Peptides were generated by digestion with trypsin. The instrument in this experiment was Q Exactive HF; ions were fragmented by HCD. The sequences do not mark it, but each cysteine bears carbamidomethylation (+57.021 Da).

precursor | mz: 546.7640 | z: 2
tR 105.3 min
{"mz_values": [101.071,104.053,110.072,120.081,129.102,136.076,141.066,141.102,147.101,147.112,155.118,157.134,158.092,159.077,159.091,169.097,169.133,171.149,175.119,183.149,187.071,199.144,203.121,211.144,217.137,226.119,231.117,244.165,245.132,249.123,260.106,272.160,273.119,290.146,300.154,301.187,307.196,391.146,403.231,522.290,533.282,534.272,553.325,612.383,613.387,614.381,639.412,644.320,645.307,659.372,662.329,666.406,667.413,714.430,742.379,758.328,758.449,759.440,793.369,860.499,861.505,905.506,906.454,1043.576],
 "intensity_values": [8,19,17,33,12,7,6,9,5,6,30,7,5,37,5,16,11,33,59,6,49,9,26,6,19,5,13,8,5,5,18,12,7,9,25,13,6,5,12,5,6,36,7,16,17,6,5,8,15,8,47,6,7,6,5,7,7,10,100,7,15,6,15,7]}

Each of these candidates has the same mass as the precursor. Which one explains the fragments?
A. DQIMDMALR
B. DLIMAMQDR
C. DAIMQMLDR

C

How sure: high, 99%
Fragment annotation:
101.071,immonium Q
104.053,immonium M
158.092,y_1-NH3
159.077,a_2
175.119,y_1
187.071,b_2
217.137,int(IM-CO)
245.132,int(IM)
260.106,int(MQ)
272.160,a_3
273.119,y_2-NH3
290.146,y_2
300.154,b_3
391.146,int(MQM)
403.231,y_3
534.272,y_4
644.320,y_5-H2O
645.307,y_5-NH3
662.329,y_5
793.369,y_6
906.454,y_7